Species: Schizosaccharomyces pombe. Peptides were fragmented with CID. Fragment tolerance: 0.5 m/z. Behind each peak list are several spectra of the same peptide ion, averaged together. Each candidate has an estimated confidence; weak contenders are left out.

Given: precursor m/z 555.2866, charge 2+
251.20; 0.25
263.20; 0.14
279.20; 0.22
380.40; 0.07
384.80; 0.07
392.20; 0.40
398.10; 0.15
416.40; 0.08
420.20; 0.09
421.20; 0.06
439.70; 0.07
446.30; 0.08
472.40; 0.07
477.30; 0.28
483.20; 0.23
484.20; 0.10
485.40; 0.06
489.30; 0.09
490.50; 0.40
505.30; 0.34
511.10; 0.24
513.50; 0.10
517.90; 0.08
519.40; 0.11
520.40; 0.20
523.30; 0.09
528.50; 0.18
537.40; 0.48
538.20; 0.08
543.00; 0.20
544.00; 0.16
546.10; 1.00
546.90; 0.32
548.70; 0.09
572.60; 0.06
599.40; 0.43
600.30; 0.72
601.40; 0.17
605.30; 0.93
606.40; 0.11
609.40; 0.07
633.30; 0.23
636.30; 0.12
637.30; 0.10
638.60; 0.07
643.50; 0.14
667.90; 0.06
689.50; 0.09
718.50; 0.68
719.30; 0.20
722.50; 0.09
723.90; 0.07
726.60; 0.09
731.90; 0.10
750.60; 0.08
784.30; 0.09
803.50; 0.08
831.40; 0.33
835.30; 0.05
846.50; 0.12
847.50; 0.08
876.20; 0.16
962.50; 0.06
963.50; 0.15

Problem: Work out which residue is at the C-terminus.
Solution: It is lysine (K).

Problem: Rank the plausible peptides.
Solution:
* DYILGAGLC[+57.0215]K (very high)

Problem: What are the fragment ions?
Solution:
251.20	a2
279.20	b2
392.20	b3
416.40	y8^2
420.20	y3
477.30	y4
505.30	b4
546.10	prec-H2O^2
605.30	y6
606.40	y6 13C
633.30	b6
718.50	y7
803.50	b8
831.40	y8
963.50	b9

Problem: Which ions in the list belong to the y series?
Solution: y3, y4, y6, y7 and y8.

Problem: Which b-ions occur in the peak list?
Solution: b2, b3, b4, b6, b8 and b9.